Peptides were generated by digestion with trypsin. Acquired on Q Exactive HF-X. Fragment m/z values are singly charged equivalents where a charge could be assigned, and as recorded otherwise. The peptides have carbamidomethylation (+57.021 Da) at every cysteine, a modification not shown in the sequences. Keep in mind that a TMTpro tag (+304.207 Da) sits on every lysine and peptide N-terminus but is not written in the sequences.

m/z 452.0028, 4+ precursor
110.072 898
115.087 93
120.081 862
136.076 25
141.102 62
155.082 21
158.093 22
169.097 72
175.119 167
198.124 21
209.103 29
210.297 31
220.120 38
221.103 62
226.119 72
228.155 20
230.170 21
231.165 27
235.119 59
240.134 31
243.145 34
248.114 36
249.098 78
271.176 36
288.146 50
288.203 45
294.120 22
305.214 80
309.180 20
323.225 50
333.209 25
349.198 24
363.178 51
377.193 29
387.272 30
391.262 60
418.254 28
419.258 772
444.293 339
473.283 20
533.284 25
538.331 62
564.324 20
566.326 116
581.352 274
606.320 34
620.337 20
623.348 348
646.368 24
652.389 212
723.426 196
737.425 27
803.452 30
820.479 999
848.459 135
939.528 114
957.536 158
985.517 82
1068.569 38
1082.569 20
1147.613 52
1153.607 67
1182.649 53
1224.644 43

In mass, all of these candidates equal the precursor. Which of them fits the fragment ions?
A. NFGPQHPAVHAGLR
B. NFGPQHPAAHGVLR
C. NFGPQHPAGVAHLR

NFGPQHPAAHGVLR, listed as B.

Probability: 0.99
Ions assigned: immonium H at 110.072; immonium F at 120.081; PA-28 internal at 141.102; GP internal at 155.082; y1-17 at 158.093; PA internal at 169.097; y1 at 175.119; PQ-28 internal at 198.124; AH internal at 209.103; PQ internal at 226.119; HP internal at 235.119; PAA internal at 240.134; y2-17 at 271.176; y2 at 288.203; intact tag at 305.214; PQH internal at 363.178; HPAA internal at 377.193; y3 at 387.272; a1 at 391.262; b1 at 419.258; y4 at 444.293; PAAHGV internal at 533.284; a2 at 538.331; y5-17 at 564.324; b2 at 566.326; y5 at 581.352; b3-17 at 606.320; y12^2+ at 620.337; b3 at 623.348; y6 at 652.389; y7 at 723.426; y8-17 at 803.452; y8 at 820.479; b5 at 848.459; y9 at 957.536; b6 at 985.517; y10-17 at 1068.569; b7 at 1082.569; b8 at 1153.607; y11 at 1182.649; b9 at 1224.644